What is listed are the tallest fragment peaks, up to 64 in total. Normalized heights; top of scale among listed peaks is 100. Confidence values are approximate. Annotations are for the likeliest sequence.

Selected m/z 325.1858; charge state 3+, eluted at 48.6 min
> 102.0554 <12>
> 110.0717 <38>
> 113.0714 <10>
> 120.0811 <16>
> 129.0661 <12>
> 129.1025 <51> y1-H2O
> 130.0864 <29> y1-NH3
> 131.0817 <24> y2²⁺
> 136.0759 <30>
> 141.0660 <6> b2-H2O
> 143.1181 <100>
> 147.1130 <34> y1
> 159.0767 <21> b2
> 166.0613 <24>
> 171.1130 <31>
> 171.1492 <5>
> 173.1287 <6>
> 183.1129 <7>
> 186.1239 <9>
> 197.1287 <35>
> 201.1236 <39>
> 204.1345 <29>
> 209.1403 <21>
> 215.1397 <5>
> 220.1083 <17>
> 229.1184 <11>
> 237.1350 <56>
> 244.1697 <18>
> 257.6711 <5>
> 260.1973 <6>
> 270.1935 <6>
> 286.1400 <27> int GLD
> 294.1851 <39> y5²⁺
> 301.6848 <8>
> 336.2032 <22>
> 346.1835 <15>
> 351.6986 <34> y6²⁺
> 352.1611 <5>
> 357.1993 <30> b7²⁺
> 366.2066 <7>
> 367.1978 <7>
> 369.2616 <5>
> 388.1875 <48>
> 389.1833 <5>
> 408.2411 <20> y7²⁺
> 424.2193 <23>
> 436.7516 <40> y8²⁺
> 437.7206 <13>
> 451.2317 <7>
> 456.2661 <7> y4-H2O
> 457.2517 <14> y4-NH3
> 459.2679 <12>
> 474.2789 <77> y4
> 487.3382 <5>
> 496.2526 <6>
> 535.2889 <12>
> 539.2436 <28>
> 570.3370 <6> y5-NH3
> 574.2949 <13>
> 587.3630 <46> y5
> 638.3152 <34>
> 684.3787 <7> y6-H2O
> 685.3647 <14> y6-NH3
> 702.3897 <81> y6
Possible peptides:
1) TGLDIGRNK | very high, 99%
Calculated mass: 972.5352 Da
Intensity explained: 42%
Cleavages seen: 7 of 8
Protein: Mitochondrial transcription rescue factor 1 (MTRES1, Q9P0P8)
Organism: Homo sapiens

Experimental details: Sample species: Homo sapiens. The sample: method: Q Exactive, LC-MS/MS. The peptides come from proteins digested with trypsin. The technique used to fragment the peptides was HCD.